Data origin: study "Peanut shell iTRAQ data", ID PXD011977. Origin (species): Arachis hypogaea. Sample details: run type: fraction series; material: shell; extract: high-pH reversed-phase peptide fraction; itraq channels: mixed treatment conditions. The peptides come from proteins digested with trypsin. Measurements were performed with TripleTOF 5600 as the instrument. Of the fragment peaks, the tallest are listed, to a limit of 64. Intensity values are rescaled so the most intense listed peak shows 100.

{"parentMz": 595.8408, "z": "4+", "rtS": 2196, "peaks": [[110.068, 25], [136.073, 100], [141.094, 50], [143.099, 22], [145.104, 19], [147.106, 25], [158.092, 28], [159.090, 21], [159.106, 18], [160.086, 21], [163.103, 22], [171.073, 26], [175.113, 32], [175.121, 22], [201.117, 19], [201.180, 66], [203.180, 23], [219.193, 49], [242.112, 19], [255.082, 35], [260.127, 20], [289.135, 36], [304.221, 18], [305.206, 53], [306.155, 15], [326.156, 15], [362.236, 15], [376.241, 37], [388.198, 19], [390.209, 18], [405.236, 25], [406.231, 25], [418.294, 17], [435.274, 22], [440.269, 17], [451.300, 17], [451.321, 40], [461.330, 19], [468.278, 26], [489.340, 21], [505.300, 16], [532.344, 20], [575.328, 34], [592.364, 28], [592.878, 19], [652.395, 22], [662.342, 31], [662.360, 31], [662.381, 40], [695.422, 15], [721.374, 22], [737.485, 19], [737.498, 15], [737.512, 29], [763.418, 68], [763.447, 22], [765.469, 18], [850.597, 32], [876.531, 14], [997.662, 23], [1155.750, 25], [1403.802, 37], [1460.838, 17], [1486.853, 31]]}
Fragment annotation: y_1+ = 175.12, y_2+ = 306.16, y_3+ = 405.24, y_5+ = 575.33, y_6+ = 662.36, y_7+ = 763.42, b_1+ = 737.51, b_2+ = 850.60, b_3+ = 997.66, b_5++ = 592.36, b_7+ = 1403.80, y_1-NH3+ = 158.09, y_2-NH3+ = 289.14, y_3-NH3+ = 388.20, b_8-H2O+ = 1486.85
Putative peptide: [iTRAQ8plex]-K[iTRAQ8plex]IFGEYGTITSAVVMR (near certain)
Modifications: an iTRAQ 8-plex tag on the N-terminus and an iTRAQ 8-plex tag on K1
Share of listed intensity explained: 26%
Bonds covered: 11 of 15
Observed mass: 2379.334 Da